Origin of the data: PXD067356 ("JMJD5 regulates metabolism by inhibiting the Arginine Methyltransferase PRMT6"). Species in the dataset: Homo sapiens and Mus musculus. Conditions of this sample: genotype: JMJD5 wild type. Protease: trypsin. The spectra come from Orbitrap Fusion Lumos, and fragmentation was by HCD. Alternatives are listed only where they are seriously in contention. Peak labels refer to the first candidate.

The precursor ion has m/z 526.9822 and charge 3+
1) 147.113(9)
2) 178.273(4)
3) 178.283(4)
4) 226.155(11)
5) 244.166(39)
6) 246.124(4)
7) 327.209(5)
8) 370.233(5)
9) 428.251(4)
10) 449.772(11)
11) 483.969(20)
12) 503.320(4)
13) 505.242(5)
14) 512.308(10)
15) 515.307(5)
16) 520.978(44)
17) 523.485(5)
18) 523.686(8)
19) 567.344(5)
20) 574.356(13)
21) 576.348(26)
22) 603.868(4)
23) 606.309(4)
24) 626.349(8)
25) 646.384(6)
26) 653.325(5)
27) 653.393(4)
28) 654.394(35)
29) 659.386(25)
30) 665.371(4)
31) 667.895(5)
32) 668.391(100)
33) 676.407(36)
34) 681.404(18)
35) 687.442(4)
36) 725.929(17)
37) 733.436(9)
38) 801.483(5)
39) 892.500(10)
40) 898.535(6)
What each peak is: 147.113 y1, 428.251 int. AEVK, 449.772 y8++, 503.320 y4, 520.978 prec-H2O+++, 574.356 y5, 665.371 int. PRSIPN, 667.895 y12-NH3++, 676.407 y12++, 681.404 b7, 687.442 y6, 801.483 y7, 892.500 b9, 898.535 y8
Proposed peptide: GAVPRSIPNLAEVKK, 0.99
Modified residues: none; Chemical formula: C70H123N21O20; Calculated mass: 1577.9253 Da; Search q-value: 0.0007; Protein's organism: Homo sapiens; Measured neutral mass: 1577.925 Da; Order taken from the database: G1-V3, P4-I7, E12-K14